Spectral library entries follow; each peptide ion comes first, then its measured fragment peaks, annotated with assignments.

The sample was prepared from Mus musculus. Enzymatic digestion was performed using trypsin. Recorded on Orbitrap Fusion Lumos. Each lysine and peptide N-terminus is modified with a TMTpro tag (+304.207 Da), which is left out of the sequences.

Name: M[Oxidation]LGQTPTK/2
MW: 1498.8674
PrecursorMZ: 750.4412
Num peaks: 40
230.1699 95
232.1768 33
233.1797 142
305.2137 160 cleaved tag
360.2563 35
388.2508 135
388.2871 58
447.3244 43
451.3192 200 y1
452.2487 156 b1
501.3329 73 b2-CH4SO
524.3447 33
558.3566 73 b3-CH4SO
565.3317 46 b2
575.3815 62
622.3541 34 b3
649.4192 656 y3
686.4135 212 b4-CH4SO
706.4371 34
733.4437 38 y4-NH3
741.4384 46 parent-H2O++
759.4664 51
769.4487 42
787.4609 228 b5-CH4SO
851.4627 124 b5
878.5273 37 y5
935.5458 157 y6
1048.6301 105 y7
1131.6656 49
1203.7051 39
1257.7224 70
1262.7408 42
1274.7361 310
1338.7299 52
1339.7369 158
1342.7585 48
1365.7952 124
1417.8606 44
1435.8733 999
1484.8473 49
Certainty: 0.99

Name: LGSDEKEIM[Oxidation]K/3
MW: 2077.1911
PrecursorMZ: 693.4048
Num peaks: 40
230.1696 381
233.1797 254
276.2160 85
305.2138 390 cleaved tag
319.1913 69
321.2086 420
323.2239 129
348.2563 64
376.2870 85
388.2870 124
390.3027 158 a1
418.2978 263 b1
451.3191 352 y1
534.3569 248 a3
619.4105 76
647.4370 77 y3-CH4SO
672.0714 472 parent-CH4SO+++
677.3777 228 b4
688.7267 88
806.4189 106 b5
919.0237 79
927.0347 122
1225.7032 131
1226.6830 128
1292.7252 65
1298.7380 64
1320.7191 69
1324.7214 85
1367.7650 142 b7
1452.8483 138 a8
1480.8517 72 b8
1596.8990 76 y9-CH4SO
1621.8795 66
1676.9021 98
1692.9191 177
1699.9489 143
1756.9252 71
1854.0607 588
1918.0537 169
2015.1991 999
Certainty: 0.99